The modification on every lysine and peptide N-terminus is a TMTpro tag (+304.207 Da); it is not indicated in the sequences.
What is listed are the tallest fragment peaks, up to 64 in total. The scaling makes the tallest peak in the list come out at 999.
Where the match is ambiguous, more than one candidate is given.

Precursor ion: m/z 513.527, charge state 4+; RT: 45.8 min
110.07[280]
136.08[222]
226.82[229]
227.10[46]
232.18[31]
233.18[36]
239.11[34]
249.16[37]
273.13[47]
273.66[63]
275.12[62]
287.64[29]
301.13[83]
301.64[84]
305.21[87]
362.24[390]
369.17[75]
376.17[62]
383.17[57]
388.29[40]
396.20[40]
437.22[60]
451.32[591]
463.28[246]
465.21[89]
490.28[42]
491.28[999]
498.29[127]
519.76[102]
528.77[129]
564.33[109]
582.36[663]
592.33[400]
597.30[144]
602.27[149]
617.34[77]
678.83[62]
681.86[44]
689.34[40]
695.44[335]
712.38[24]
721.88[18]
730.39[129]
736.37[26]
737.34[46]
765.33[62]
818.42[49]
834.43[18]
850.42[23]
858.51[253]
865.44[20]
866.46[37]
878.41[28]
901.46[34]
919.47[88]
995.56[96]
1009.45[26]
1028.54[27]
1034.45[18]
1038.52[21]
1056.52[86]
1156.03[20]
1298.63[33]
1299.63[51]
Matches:
- GETPETHHYLMK 99%
Calculated mass: 2050.0803 Da
Explained intensity: 84%
Precursor neutral mass: 2050.079 Da
Peak identities:
- y1, 451.32
- y2, 582.36
- y3, 695.44
- y4, 858.51
- y5, 995.56
- y5++, 498.29
- y7++, 617.34
- y8++, 681.86
- y9++, 730.39
- b1, 362.24
- b2, 491.28
- b3, 592.33
- b5, 818.42
- b6, 919.47
- b7, 1056.52
- b7++, 528.77
- b8++, 597.30
- b9++, 678.83
- b6-H2O, 901.46
- b7-H2O, 1038.52
- b7-H2O++, 519.76
- a2, 463.28
- a3, 564.33
- a7, 1028.54
- int. PE, 227.10
- int. TH, 239.11
- int. HY-CO, 273.13
- int. HH, 275.12
- int. HY, 301.13
- int. THH, 376.17
- int. PETH, 465.21
- int. PETHH, 602.27
- int. PETHHY, 765.33
- imm. H, 110.07
- imm. Y, 136.08
- tag ion, 305.21

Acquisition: Proteolytic enzyme: trypsin. Instrument used: Orbitrap Fusion Lumos.